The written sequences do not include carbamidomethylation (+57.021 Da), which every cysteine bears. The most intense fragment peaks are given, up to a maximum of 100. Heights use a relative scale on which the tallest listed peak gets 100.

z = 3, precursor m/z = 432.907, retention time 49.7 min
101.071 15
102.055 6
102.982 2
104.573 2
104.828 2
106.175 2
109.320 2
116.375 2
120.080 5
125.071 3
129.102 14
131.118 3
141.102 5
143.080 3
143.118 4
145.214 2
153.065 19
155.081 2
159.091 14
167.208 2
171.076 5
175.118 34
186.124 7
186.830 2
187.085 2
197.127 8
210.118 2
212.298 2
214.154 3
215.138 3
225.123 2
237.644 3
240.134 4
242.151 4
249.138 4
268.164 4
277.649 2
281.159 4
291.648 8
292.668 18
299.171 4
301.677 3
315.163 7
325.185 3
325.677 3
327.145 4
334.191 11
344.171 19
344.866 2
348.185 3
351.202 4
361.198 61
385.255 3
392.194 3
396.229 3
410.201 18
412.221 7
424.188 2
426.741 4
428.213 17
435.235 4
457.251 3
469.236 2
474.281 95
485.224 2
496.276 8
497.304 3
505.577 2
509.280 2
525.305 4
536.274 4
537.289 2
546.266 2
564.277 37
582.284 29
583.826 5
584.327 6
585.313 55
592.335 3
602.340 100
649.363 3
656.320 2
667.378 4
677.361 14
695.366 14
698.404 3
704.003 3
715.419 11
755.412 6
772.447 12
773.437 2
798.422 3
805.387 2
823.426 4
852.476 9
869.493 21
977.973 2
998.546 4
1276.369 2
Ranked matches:
1. [+42.0106]-AGKEPGLQIWR - high
Modifications: acetylation on the N-terminus | Elemental formula: C59H93N17O16 | Theoretical neutral mass: 1295.6986 Da | Neutral mass: 1295.699 Da | Order not shown by the fragments: none
Fragment matches:
y4: 602.34
y3: 474.28
y2: 361.20
y4-NH3: 585.31
b6-H2O: 564.28
y1: 175.12
b6: 582.28
y7: 869.49
y2-NH3: 344.17
b2-H2O: 153.07
b4-H2O: 410.20
b4: 428.21
imm(Q): 101.07
imm(W): 159.09
b7: 695.37
b7-H2O: 677.36
y6: 772.45
y5: 715.42
y7-NH3: 852.48
b6^2: 291.65
int. GK: 186.12
int. GKE: 315.16
b8^2: 412.22
imm(E): 102.06
y6-NH3: 755.41
y4-H2O: 584.33
y10-NH3^2: 583.83
b2: 171.08
b3-H2O: 281.16
y7-NH3^2: 426.74
b3: 299.17
int. LQ: 242.15
b8: 823.43
y8: 998.55
int. PGL: 268.16
a7: 667.38
int. LQ-CO: 214.15
y3-NH3: 457.25
y3^2: 237.64
y10^2: 592.34
a2: 143.08
y5-NH3: 698.40
b7^2: 348.19
y4^2: 301.68
int. PG: 155.08

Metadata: The specimen is from Homo sapiens. Peptides were produced with trypsin as the protease. Fragmentation = HCD.